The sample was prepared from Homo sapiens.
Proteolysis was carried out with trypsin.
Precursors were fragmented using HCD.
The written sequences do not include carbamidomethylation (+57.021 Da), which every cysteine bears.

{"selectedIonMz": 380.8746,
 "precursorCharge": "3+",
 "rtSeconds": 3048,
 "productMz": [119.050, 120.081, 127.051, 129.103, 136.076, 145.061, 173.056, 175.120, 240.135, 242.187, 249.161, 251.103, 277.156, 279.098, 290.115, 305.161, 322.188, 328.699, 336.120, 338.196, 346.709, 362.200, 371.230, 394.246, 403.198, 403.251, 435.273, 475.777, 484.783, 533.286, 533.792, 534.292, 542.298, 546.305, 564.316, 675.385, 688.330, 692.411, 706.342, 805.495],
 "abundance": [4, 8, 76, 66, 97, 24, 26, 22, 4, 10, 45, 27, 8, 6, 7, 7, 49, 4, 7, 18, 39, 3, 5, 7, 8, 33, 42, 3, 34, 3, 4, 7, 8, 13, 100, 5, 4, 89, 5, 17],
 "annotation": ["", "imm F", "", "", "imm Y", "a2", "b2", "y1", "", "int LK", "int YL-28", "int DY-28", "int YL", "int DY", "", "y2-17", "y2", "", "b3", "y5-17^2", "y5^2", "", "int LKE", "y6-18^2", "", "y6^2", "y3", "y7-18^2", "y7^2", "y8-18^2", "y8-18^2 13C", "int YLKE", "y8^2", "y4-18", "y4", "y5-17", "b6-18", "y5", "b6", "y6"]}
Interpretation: GDYLKELFR
Probability correct: 0.99
Mods: none
Elemental formula: C53H81N13O15
Bond coverage: 8 of 8
Species: Homo sapiens
Measured neutral mass: 1139.602 Da